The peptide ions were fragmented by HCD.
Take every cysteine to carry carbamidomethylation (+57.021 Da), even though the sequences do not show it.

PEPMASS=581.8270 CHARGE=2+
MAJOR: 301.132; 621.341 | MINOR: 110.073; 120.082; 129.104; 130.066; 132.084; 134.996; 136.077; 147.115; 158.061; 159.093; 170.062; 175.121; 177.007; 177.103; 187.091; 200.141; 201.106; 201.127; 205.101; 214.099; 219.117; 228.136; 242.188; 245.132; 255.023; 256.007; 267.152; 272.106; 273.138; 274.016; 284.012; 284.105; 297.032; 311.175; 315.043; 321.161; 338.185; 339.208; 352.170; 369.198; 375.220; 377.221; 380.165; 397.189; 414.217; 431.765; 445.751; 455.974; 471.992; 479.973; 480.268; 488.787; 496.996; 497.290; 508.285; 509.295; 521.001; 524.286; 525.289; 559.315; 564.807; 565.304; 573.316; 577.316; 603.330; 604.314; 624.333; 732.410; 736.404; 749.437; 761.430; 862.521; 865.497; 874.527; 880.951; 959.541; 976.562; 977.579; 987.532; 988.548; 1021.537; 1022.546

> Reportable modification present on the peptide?
Modifications to report: none.

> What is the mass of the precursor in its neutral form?
Evaluating 2 × (m/z − 1.00728) gives 1161.639 Da.

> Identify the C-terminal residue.
It is arginine (R).

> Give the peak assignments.
175.121 is y1, 377.221 is y3, 524.286 is y4, 621.341 is y5, 311.175 is y5²⁺, 749.437 is y6, 375.220 is y6²⁺, 862.521 is y7, 431.765 is y7²⁺, 976.562 is y8, 488.787 is y8²⁺, 301.132 is b2, 414.217 is b3, 603.330 is y5-H2O, 604.314 is y5-NH3, 732.410 is y6-NH3, 959.541 is y8-NH3, 480.268 is y8-NH3²⁺, 284.105 is b2-NH3, 397.189 is b3-NH3, 525.289 is b4-NH3, 273.138 is a2, 573.316 is precursor-NH3²⁺, 200.141 is internal-NL-CO, 228.136 is internal-NL, 242.188 is internal-LK, 245.132 is internal-PF, 120.082 is imm F, 159.093 is imm W

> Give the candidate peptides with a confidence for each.
WNLKPFTTR, very strong, 99%

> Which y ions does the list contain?
y1, y3, y4, y5, y6, y7 and y8.

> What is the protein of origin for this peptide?
Signal transducer and activator of transcription 5A (STAT5A, P42229), residues 641 to 649.